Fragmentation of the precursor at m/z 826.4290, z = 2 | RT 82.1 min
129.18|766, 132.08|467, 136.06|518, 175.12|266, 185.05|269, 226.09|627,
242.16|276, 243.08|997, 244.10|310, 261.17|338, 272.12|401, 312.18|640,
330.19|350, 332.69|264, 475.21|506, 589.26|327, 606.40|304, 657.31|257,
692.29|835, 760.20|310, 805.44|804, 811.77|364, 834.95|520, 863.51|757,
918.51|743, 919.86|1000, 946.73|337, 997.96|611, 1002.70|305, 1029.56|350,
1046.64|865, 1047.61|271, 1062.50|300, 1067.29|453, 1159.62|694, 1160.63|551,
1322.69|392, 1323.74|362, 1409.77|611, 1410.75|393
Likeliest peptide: NQSYLQLLCSLQNK
Reliability: firm, 99%
Cleavages seen: 8 of 13
Taxon: Mus musculus
Measured neutral mass: 1650.843 Da
Residues the ladder does not order: N1-Q2, C9-Q12, N13-K14
Peak labels:
b2 243.08
y9 1046.64
y6 692.29
y7 805.44
y1-H2O 129.18
y8 918.51
y10 1159.62
b3-H2O 312.18
b2-NH3 226.09
y12 1409.77
y10 13C 1160.63
imm(Y) 136.06
b4-H2O 475.21
y12 13C 1410.75
y11 1322.69
y11 13C 1323.74
b3 330.19
y2 261.17
y5 or b5-NH3 589.26
b5 606.40
y9 13C 1047.61

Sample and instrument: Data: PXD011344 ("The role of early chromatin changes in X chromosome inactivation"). The sample originates from Mus musculus. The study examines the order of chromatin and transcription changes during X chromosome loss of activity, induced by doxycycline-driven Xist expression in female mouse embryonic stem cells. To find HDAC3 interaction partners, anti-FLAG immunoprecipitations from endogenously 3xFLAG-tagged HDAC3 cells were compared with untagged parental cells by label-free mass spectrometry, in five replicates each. Sample conditions: strain: TX1072 female embryonic stem cell line or derived clone; material: embryonic stem cell nuclear extract; extract: anti-FLAG immunoprecipitation, on-bead digest. The peptides come from proteins digested with trypsin. The peptide ions were fragmented by HCD; the mass spectrometer was Orbitrap Fusion. Fragment masses are of low resolution, good to about 0.5 m/z.